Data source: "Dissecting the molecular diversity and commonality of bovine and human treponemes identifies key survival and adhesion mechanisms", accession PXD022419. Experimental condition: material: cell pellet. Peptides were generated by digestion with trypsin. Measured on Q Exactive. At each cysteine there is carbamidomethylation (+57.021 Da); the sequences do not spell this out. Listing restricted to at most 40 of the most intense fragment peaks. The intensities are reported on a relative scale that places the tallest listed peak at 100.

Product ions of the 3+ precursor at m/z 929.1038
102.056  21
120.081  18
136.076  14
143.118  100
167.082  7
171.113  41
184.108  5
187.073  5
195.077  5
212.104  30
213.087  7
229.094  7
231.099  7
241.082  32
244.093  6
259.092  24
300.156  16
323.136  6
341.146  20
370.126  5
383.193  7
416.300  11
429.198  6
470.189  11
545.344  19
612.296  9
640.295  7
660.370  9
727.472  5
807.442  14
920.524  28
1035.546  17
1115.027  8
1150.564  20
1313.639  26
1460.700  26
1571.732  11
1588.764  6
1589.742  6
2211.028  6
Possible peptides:
- GIEEEPNEEGLQFYDDLFDELRK	high
Modified residues: none
Elemental formula: C123H181N29O45
Monoisotopic mass: 2784.2766 Da
Error: +4.6 ppm
Matched intensity: 90%
Protein match: 6-phospho-beta-glucosidase (bglA, A0A0B7GVP2)
Residues the ladder does not order: G1-I2, E5-L11, L21-K23
Marked peaks: y3 (416.30), y4 (545.34), y5 (660.37), y6 (807.44), y7 (920.52), y8 (1035.55), y9 (1150.56), y10 (1313.64), y11 (1460.70), y12 (1588.76), b2 (171.11), b3 (300.16), b4 (429.20), y12-NH3 (1571.73), y18-NH3 (2211.03), a2 (143.12), int. PN-CO (184.11), int. EG (187.07), int. PN (212.10), int. EE-CO (231.10), int. EE-H2O (241.08), int. NE (244.09), int. EE (259.09), int. EPN-H2O (323.14), int. EPN (341.15), int. EEPN (470.19), int. PNEEGL (640.30), imm(E) (102.06), imm(F) (120.08), imm(Y) (136.08)